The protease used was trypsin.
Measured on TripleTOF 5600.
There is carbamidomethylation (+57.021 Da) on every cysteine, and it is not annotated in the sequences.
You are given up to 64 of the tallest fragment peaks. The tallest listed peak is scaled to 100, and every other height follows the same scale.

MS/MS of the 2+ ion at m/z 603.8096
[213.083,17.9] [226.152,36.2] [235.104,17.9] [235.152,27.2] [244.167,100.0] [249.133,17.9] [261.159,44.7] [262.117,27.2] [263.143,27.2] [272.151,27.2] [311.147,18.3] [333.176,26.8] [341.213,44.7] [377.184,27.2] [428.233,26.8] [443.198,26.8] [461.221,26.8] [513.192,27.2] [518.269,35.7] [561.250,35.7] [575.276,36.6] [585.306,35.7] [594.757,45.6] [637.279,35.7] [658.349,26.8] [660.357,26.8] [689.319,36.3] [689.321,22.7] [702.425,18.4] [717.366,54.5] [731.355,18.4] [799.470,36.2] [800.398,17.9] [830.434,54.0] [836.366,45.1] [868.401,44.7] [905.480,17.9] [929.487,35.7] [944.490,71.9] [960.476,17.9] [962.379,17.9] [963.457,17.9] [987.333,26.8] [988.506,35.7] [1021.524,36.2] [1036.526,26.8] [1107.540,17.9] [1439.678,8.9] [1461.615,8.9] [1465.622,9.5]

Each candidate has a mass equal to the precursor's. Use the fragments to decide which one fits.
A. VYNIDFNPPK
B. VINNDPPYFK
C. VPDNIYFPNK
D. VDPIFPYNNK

Pick A, VYNIDFNPPK. A count of matched b and y ions gives 9 for A, 1 for B, 2 for C and 2 for D.

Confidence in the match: 99%
Fragment matches: 244.167 = y2 | 944.490 = y8 | 717.366 = y6 | 830.434 = y7 | 341.213 = y3 | 585.306 = y5-NH3 | 263.143 = b2 | 377.184 = b3 | 963.457 = b8 | 1107.540 = y9